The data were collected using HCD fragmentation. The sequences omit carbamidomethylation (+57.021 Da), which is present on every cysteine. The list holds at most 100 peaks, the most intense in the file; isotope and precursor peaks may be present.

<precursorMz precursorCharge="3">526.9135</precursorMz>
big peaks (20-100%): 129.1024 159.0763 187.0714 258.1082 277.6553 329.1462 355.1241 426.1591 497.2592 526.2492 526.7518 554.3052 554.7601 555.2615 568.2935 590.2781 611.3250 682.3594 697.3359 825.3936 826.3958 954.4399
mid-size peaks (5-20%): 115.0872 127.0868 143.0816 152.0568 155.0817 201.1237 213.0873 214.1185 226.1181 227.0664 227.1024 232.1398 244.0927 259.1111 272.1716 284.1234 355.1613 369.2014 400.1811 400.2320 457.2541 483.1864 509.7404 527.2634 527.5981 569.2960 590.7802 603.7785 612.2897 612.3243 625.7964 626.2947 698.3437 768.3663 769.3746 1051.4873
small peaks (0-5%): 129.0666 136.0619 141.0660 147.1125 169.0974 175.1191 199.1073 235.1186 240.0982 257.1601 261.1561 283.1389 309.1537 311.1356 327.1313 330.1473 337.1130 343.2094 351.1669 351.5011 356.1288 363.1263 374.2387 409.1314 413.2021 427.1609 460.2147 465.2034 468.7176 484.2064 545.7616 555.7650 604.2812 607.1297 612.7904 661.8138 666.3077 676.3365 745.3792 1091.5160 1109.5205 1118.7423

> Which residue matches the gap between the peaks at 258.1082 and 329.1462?
With a residue mass of 71.0371, alanine (A) matches the gap of 71.0380.

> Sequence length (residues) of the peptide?
It has 18 residues.

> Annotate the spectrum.
b2: 187.0714
y12 2+: 554.7601
b3: 258.1082
y9: 825.3936
y7: 697.3359
y6: 568.2935
a2: 159.0763
y5: 497.2592
b4: 329.1462
y9 isotope: 826.3958
y13 2+: 590.2781
y10: 954.4399
y12 2+ isotope: 555.2615
y8: 768.3663
y14 2+: 625.7964
internal GPE: 284.1234
internal GP: 155.0817
internal PE: 227.1024
y13 2+ isotope: 590.7802
y11: 1051.4873
internal AA: 143.0816
b3 isotope: 259.1111
y3: 369.2014
internal AAA: 214.1185
internal AA-CO: 115.0872
y14 2+ isotope: 626.2947
y7 isotope: 698.3437
b5: 400.1811
y8 isotope: 769.3746
internal AGPE: 355.1613
internal AGP: 226.1181
internal GP-CO: 127.0868
y2: 232.1398
y6 isotope: 569.2960
y9 2+: 413.2021
y1: 175.1191
b4 isotope: 330.1473
b4-H2O: 311.1356
internal PE-CO: 199.1073
y10-H2O 2+: 468.7176
b3-H2O: 240.0982
y12-H2O 2+: 545.7616
internal PEGAE: 484.2064
y12 2+ 2nd isotope: 555.7650
internal AG: 129.0666

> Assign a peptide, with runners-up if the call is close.
DAAAAAGPEGAEAGAHGR - 99%

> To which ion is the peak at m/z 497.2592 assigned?
m/z: 497.2592 | Ion: y5 | Description: the last 5 residues (GAHGR), charge 1+

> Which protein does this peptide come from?
ATP-dependent RNA helicase DDX51 (DDX51, Q8N8A6), residues 13 to 30.